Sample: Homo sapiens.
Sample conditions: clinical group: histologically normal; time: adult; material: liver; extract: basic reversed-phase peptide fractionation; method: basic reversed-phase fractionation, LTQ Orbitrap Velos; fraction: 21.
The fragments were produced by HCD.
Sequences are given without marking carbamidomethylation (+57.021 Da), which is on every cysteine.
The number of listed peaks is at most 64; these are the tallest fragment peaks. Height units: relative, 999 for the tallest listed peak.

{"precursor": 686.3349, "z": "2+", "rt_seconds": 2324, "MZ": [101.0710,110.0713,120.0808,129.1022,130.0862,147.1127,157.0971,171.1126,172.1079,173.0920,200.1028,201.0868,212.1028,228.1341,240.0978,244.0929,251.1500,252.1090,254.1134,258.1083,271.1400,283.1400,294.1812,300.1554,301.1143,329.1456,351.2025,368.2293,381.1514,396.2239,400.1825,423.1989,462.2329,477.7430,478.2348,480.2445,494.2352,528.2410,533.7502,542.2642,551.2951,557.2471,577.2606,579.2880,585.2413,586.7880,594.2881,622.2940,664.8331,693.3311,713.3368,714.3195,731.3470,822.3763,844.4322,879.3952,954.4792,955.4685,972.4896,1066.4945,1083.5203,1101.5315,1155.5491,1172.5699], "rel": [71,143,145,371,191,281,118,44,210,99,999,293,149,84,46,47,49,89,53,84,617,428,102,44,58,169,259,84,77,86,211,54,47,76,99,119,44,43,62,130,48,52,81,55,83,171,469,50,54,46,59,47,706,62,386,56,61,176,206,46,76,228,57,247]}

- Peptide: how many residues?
  Residue count: 12.

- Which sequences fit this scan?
  1. (carb)-GVAEQLHNEGFK (99%)

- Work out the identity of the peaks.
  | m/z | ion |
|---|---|
| 147.1127 | y1+ |
| 294.1812 | y2+ |
| 351.2025 | y3+ |
| 480.2445 | y4+ |
| 594.2881 | y5+ |
| 731.3470 | y6+ |
| 844.4322 | y7+ |
| 972.4896 | y8+ |
| 1101.5315 | y9+ |
| 1172.5699 | y10+ |
| 586.7880 | y10++ |
| 200.1028 | b2+ |
| 271.1400 | b3+ |
| 400.1825 | b4+ |
| 528.2410 | b5+ |
| 129.1022 | y1-H2O+ |
| 130.0862 | y1-NH3+ |
| 462.2329 | y4-H2O+ |
| 577.2606 | y5-NH3+ |
| 713.3368 | y6-H2O+ |
| 714.3195 | y6-NH3+ |
| 954.4792 | y8-H2O+ |
| 955.4685 | y8-NH3+ |
| 477.7430 | y8-H2O++ |
| 478.2348 | y8-NH3++ |
| 1083.5203 | y9-H2O+ |
| 542.2642 | y9-H2O++ |
| 1155.5491 | y10-NH3+ |
| 172.1079 | a2+ |
| 171.1126 | int VA |
| 173.0920 | int AE-CO |
| 201.0868 | int AE |
| 240.0978 | int EQ-H2O |
| 244.0929 | int NE |
| 251.1500 | int LH |
| 252.1090 | int HN |
| 258.1083 | int EQ |
| 300.1554 | int VAE |
| 301.1143 | int NEG |
| 329.1456 | int AEQ |
| 381.1514 | int HNE |
| 494.2352 | int LHNE |
| 101.0710 | imm. Q |
| 110.0713 | imm. H |
| 120.0808 | imm. F |

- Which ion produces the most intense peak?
  That peak, m/z 200.1028, is b2+: the first 2 residues (GV), charge 1+.